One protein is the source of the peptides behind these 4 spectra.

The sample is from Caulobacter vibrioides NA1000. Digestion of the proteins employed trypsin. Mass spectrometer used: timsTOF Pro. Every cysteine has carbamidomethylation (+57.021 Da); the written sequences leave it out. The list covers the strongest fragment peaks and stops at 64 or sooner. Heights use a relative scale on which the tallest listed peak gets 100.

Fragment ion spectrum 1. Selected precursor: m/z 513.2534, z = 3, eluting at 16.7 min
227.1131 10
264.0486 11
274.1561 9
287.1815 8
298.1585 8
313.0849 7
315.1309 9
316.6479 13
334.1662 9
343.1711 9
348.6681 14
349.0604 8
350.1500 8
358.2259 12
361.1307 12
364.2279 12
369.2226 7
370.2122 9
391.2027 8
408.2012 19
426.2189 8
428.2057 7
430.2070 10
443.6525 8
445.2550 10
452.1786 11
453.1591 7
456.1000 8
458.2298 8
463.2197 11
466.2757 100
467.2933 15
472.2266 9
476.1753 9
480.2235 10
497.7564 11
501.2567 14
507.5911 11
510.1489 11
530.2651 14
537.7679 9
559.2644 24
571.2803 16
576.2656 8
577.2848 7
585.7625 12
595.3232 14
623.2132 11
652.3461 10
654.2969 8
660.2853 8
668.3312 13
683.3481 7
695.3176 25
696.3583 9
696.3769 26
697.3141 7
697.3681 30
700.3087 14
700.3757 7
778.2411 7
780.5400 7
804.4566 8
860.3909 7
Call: SRADQHFTEPPPR [confident]
Ions assigned: y3 = 369.22, y4 = 466.28, y5 = 595.32, y5^2+ = 298.16, y6 = 696.36, b4 = 430.21, b6 = 695.32, b8^2+ = 472.23, b2-NH3 = 227.11, b8-H2O^2+ = 463.22, b10-H2O^2+ = 576.27, a3 = 287.18, internal ADQ = 315.13, internal RAD = 343.17

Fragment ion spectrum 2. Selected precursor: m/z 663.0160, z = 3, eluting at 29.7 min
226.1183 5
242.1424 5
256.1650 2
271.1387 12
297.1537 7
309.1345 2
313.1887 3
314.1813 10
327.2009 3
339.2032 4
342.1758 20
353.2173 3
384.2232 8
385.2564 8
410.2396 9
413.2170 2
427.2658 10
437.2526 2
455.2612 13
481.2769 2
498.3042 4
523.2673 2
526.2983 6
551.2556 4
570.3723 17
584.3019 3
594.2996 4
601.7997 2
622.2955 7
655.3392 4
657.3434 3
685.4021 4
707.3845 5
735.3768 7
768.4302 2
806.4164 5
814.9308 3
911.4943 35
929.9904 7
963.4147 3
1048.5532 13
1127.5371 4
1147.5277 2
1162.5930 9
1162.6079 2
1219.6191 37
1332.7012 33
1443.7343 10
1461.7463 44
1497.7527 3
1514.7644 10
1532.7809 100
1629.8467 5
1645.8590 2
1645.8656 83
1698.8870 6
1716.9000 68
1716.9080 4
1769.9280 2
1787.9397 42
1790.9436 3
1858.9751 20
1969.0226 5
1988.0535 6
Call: GAAAALAELGNHPEDGKPIR [confident]
Ions assigned: y3 = 385.26, y5 = 570.37, y6 = 685.40, y8 = 911.49, y9 = 1048.55, y10 = 1162.59, y11 = 1219.62, y12 = 1332.70, y13 = 1461.75, y14 = 1532.78, y15 = 1645.87, y16 = 1716.90, y17 = 1787.94, y18 = 1858.98, y18^2+ = 929.99, b4 = 271.14, b5 = 342.18, b6 = 455.26, b7 = 526.30, b8 = 655.34, b9 = 768.43, y11-NH3^2+ = 601.80, y13-H2O = 1443.73, y14-H2O = 1514.76, y15-NH3^2+ = 814.93, y16-H2O = 1698.89, y17-H2O = 1769.93, b6-H2O = 437.25, a5 = 314.18, a6 = 427.27, a7 = 498.30, precursor-NH3^3+ = 657.34, internal AAL = 256.17, internal AAAL = 327.20

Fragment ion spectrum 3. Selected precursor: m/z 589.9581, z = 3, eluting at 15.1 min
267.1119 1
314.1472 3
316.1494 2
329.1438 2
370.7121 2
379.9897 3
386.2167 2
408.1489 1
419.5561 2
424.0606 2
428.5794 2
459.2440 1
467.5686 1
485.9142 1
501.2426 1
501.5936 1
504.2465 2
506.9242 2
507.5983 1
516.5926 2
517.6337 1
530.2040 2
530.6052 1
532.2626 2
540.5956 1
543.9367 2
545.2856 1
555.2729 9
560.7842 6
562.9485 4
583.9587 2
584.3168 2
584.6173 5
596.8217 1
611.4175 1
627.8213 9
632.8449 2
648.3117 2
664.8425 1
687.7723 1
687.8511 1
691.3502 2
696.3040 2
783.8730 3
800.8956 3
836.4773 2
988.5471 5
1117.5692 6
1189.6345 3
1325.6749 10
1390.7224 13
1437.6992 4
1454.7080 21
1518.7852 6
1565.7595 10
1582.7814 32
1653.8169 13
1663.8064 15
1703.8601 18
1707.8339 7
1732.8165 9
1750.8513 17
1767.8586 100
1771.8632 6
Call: NAQEAHEAIRPTAM(ox)GR [confident]
Ions assigned: y6 = 648.31, y8^2+ = 459.24, y9 = 988.55, y10 = 1117.57, y11^2+ = 627.82, y12 = 1325.67, y13 = 1454.71, y14 = 1582.78, y15 = 1653.82, b3 = 314.15, b10^2+ = 560.78, y4-CH4SO = 386.22, y6-CH4SO = 584.32, y6-NH3^2+ = 316.15, y13-CH4SO = 1390.72, y13-NH3 = 1437.70, y14-CH4SO = 1518.79, y14-NH3 = 1565.76, precursor-H2O^3+ = 583.96, precursor = 1767.86, internal AQE = 329.14

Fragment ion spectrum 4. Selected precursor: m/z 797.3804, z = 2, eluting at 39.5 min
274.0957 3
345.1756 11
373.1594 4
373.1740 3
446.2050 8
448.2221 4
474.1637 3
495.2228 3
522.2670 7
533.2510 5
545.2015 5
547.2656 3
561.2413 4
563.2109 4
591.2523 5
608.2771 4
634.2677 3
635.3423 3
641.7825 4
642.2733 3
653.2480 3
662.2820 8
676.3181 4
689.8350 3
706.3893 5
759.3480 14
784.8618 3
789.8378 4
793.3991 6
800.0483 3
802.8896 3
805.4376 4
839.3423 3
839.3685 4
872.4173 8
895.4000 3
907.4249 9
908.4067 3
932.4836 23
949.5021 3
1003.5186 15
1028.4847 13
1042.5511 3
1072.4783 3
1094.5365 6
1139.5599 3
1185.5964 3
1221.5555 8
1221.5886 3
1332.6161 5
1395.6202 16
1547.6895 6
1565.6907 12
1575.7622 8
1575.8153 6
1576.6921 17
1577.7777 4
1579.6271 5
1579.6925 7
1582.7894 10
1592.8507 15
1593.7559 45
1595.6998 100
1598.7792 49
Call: TDGVSMAPEAIFEAR [confident]
Ions assigned: y4 = 522.27, y5 = 635.34, y6 = 706.39, y8 = 932.48, y9 = 1003.52, y11 = 1221.59, b4 = 373.17, b6 = 591.25, b7 = 662.28, b8 = 759.35, b11 = 1072.48, a4 = 345.18, precursor = 1593.76

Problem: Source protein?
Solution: DNA topoisomerase 1 (topA, A0A0H3CA12).

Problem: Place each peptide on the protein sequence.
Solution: TDGVSMAPEAIFEAR (305-319), NAQEAHEAIRPTAMGR (344-359), SRADQHFTEPPPR (452-464), GAAAALAELGNHPEDGKPIR (771-790).

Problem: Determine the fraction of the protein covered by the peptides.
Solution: 64 of 899 residues covered (7%).